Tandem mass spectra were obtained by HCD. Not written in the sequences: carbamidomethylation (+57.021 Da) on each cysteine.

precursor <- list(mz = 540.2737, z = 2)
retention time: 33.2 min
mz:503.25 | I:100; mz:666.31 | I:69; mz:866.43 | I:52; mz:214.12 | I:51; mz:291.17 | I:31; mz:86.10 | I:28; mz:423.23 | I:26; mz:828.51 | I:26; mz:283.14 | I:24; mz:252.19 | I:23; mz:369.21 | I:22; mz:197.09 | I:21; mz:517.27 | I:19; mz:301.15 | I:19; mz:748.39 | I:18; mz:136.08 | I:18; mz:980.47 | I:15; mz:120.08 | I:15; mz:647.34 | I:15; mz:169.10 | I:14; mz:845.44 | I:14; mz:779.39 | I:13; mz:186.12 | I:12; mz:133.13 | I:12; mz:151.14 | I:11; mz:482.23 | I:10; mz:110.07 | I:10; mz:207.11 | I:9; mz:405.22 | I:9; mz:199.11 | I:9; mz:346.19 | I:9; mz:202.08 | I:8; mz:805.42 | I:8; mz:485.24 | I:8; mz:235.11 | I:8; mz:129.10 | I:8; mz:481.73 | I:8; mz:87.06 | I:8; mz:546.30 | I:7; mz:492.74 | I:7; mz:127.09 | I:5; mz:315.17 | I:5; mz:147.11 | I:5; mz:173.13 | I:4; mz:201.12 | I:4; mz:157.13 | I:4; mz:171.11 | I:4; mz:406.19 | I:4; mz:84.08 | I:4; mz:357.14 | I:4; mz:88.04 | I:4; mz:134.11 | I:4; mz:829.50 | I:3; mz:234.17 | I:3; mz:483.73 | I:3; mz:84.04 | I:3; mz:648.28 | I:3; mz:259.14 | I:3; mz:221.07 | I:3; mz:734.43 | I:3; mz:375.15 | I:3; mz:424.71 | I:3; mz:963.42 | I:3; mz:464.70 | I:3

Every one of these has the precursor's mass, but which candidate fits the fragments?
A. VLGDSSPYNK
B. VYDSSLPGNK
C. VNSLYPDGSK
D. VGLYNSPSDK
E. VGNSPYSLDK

Candidate C: VNSLYPDGSK. Matched ions (b and y): 2 for A, 2 for B, 10 for C, 2 for D and 2 for E.

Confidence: confident, 99%
Ion assignments:
K-NH3 immonium 84.08
L/I immonium 86.10
N immonium 87.06
D immonium 88.04
y1-H2O 129.10
Y immonium 136.08
y1 147.11
internal-SL-CO 173.13
a2 186.12
b2-NH3 197.09
internal-SL 201.12
internal-NS 202.08
b2 214.12
b3-H2O 283.14
y3 291.17
b3 301.15
internal-NSL 315.17
internal-PDGS 357.14
y4 406.19
y8-H2O 2+ 424.71
y9-H2O 2+ 481.73
y9-NH3 2+ 482.23
y5-H2O 485.24
y5 503.25
y6 666.31
y7 779.39
y8 866.43
y9 980.47